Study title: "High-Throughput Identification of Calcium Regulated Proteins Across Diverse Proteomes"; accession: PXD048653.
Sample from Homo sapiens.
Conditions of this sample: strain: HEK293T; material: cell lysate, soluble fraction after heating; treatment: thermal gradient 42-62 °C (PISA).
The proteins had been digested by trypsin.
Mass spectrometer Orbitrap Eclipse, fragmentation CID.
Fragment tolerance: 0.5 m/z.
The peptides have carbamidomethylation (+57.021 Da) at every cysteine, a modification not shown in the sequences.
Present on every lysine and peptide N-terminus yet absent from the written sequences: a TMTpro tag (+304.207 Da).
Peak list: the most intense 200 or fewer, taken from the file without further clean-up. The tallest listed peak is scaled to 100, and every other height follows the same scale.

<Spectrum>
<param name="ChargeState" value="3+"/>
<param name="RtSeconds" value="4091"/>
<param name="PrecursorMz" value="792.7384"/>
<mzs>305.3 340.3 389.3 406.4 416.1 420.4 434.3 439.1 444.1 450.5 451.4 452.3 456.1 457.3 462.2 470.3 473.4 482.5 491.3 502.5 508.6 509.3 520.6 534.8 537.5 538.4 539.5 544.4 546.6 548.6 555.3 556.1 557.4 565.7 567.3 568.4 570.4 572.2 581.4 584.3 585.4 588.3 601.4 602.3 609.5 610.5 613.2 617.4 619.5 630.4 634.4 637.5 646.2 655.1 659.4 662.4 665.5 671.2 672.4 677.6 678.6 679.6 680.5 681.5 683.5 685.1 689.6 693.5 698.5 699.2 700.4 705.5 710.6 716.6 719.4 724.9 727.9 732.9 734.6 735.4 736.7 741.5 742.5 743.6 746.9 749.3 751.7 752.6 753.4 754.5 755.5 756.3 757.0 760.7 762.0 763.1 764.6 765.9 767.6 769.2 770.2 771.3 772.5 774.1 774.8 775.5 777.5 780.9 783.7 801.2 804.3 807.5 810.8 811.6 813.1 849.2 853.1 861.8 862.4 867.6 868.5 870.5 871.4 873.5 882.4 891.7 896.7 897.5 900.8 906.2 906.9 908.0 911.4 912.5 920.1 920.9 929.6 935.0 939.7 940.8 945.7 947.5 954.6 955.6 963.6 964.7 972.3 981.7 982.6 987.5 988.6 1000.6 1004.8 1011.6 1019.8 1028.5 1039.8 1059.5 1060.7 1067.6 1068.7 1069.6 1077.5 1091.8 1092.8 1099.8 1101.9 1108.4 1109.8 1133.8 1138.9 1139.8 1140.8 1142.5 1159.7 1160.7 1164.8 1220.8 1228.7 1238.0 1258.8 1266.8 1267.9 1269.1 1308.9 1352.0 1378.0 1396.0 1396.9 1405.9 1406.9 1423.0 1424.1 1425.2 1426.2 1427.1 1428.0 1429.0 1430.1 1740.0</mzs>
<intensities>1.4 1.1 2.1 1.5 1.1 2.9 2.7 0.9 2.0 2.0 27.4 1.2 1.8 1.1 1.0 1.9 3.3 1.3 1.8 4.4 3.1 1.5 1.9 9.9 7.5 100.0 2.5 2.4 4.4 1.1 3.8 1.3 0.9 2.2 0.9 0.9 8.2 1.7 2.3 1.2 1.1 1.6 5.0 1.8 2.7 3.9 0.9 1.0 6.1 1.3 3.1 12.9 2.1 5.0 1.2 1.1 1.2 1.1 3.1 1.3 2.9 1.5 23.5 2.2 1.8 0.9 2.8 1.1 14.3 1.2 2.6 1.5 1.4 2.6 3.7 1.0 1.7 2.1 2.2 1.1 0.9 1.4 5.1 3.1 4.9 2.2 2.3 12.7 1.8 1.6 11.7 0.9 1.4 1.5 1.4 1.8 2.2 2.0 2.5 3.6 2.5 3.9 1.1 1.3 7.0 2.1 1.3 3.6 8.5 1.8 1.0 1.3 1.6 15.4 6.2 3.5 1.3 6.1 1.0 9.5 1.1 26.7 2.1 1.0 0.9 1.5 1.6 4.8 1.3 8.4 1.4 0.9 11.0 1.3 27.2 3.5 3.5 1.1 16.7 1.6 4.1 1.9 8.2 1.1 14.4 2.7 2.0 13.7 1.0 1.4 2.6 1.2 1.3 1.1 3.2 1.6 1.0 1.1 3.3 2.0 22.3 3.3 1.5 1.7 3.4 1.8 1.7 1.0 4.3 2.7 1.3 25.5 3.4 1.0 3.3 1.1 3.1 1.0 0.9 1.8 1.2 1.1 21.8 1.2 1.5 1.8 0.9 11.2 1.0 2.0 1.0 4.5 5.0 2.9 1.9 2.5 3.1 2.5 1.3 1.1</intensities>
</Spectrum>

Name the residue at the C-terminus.
K, lysine.

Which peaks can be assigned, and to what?
y1 at 451.4, y2 at 538.4, y3 at 637.5, y4 at 752.6, y5 at 867.6, y6 at 981.7, y7 at 1109.8, y9^2 at 655.1, y10^2 at 719.4, y11^2 at 783.7, y12^2 at 849.2, y14^2 at 972.3, b2 at 581.4, b3 at 680.5, b4 at 811.6, b5 at 939.7, b6 at 1068.7, b6^2 at 534.8, b7 at 1139.8, b7^2 at 570.4, b8 at 1267.9, b9 at 1396.0, b9^2 at 698.5, b10^2 at 755.5, b11^2 at 813.1, b12^2 at 870.5, b13^2 at 920.1, y4-18 at 734.6, b13-18^2 at 911.4, b14-18^2 at 954.6, y1+i at 452.3, y2+i at 539.5, b3+i at 681.5, y4-18+i at 735.4, y4+i at 753.4, y5+i at 868.5, b5+i at 940.8, y6+i at 982.6, b6+i at 1069.6, b7+i at 1140.8, b8+i at 1269.1, b9+i at 1396.9

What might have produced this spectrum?
EFVMQEAQQNDDVSK (prob. 99%)

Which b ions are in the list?
b2, b3, b4, b5, b6, b7, b8, b9, b10, b11, b12 and b13.

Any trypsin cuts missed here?
No site was missed.

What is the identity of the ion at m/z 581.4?
What appears at m/z 581.4 is b2, namely the first 2 residues (EF), charge 1+.